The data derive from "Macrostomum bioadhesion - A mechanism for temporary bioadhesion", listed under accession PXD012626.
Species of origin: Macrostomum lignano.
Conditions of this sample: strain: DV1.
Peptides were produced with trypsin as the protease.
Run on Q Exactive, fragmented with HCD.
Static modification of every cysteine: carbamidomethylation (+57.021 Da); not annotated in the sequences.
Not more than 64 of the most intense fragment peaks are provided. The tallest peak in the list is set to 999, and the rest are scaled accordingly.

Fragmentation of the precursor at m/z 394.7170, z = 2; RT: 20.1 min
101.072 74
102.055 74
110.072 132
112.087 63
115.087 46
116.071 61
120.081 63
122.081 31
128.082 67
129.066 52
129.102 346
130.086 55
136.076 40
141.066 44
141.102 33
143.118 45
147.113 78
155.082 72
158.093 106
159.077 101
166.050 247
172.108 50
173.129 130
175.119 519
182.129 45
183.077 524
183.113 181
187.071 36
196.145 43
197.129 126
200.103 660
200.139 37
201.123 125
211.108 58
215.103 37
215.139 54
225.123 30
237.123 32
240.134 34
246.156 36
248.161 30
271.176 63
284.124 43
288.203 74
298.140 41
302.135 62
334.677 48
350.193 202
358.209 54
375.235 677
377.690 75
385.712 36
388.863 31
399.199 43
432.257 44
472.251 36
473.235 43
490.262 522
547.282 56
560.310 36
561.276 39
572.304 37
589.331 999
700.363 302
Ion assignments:
mz,ion
101.07,Imm-Q
112.09,Imm-R-NH3
158.09,y1-NH3
172.11,a2
173.13,internal SI-CO
175.12,y1
183.08,b2-NH3
183.11,internal SI-H2O
200.10,b2
201.12,internal SI
215.10,internal VD
237.12,y4-NH3 2+
271.18,a3
284.12,internal VDS-H2O
288.20,y2
302.14,internal VDS
350.19,y6-H2O 2+
358.21,y3-NH3
375.24,y3
385.71,precursor-H2O 2+
472.25,y4-H2O
473.24,y4-NH3
490.26,y4
572.30,y5-NH3
589.33,y5
700.36,y6-NH3
Rank 1: AQVDSIR
How sure: very strong
Not ruled out: none
Formula: C32H57N11O12; Theoretical neutral mass: 787.4188 Da; Precursor error: +0.8 ppm; Share of listed intensity explained: 69%; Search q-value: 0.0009